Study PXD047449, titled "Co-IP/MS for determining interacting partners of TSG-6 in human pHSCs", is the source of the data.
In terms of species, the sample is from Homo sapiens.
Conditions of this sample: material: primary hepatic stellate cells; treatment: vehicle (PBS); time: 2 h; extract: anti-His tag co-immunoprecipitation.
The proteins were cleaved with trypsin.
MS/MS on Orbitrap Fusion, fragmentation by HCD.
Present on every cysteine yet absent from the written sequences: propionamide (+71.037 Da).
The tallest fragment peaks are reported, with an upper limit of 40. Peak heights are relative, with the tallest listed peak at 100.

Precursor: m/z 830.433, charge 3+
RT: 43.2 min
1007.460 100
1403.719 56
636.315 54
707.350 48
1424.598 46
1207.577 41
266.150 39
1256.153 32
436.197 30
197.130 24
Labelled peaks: 436.197 = y3, 636.315 = y5, 707.350 = y6, 1007.460 = y9, 1207.577 = y11, 197.130 = internal PV
ID: VVM(ox)TQTPLSLPVSLGDQASISCR
Conf.: 75%
Could also be: VVMTQTP(ox)LSLPVSLGDQASISCR, probability 10%; other, probability 15%
Too few site-determining ions to place the modification firmly.
Measured neutral mass: 2488.277 Da